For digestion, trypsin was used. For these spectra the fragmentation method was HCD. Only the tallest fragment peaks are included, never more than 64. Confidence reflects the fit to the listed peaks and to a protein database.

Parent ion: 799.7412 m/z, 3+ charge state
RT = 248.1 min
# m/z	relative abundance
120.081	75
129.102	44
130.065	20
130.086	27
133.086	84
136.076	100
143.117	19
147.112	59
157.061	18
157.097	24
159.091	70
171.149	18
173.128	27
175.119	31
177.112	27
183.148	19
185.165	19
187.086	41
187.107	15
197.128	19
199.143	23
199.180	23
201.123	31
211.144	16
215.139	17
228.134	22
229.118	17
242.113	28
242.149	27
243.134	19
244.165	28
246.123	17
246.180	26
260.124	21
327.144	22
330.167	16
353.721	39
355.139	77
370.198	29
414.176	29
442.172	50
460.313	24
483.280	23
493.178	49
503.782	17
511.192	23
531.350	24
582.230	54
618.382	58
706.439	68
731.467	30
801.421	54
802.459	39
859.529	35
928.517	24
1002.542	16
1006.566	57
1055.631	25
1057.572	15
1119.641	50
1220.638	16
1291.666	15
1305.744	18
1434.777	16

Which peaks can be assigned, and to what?
y1 147.112 | y2 246.180 | y4 460.313 | y5 531.350 | y6 618.382 | y7 731.467 | y8 859.529 | y9 1006.566 | y9²⁺ 503.782 | y10 1119.641 | y12 1305.744 | y13 1434.777 | b3 355.139 | b4 442.172 | y1-H2O 129.102 | y1-NH3 130.086 | b5-H2O 511.192 | b6-H2O 582.230 | a3 327.144 | a4 414.176 | int SI-CO 173.128 | int SV 187.107 | int TL-H2O 197.128 | int SI 201.123 | int TL 215.139 | int SAT-H2O 242.113 | int QI 242.149 | int IE 243.134 | int SAT 260.124 | int SIE 330.167 | immonium Y 136.076 | immonium W 159.091

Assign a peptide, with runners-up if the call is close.
#1 (pyro)-QGWSSAYSIESVIM(ox)QISATLVK (0.99)

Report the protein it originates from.
Ubiquitin-conjugating enzyme E2 Q1 (UBE2Q1, Q7Z7E8), residues 358 to 379.

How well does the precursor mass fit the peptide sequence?
Calc. m/z 799.7384, error +3.5 ppm.

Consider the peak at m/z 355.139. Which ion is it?
m/z: 355.139 | Ion: b3 | Description: the first 3 residues (QGW), charge 1+